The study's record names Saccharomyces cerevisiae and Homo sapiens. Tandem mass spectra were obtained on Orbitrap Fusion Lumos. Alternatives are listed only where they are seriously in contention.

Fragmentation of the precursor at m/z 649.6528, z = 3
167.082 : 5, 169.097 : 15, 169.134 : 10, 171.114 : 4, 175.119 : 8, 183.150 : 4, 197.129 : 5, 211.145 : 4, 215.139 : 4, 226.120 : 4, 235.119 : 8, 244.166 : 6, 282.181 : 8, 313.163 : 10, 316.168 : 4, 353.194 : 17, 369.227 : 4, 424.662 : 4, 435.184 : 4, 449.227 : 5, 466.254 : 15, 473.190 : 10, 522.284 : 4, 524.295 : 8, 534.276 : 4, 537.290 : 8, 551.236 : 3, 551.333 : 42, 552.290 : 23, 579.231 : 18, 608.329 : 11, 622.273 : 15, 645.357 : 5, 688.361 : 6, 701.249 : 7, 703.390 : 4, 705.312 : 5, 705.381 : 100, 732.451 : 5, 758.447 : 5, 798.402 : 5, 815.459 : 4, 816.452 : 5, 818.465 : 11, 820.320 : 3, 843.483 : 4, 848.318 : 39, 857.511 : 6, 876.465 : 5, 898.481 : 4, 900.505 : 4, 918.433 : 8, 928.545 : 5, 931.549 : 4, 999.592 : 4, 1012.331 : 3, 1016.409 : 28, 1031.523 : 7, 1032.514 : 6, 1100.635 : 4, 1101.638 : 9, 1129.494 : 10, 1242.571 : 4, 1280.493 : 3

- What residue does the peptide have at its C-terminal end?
  R (arginine).

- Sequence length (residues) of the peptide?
  The peptide has 18 residues.

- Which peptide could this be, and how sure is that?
  HPS[+79.9663]MPAFPALLPAAPGHR, 99%

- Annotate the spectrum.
  169.097 int PA; 175.119 y1; 183.150 int LP-CO; 211.145 int LP; 226.120 int APG; 235.119 b2; 282.181 int PAL; 316.168 int PAF; 353.194 y7 2+; 424.662 b7 2+; 435.184 b4-H3PO4; 449.227 y4-NH3; 466.254 y4; 473.190 b8 2+; 537.290 y5; 608.329 y6; 688.361 y7-NH3; 701.249 b6; 705.381 y7; 818.465 y8; 820.320 a7; 848.318 b7; 918.433 b9-H3PO4; 931.549 y9; 1016.409 b9; 1031.523 b10-H3PO4; 1032.514 b10-H3PO4 iso1; 1129.494 b10; 1242.571 b11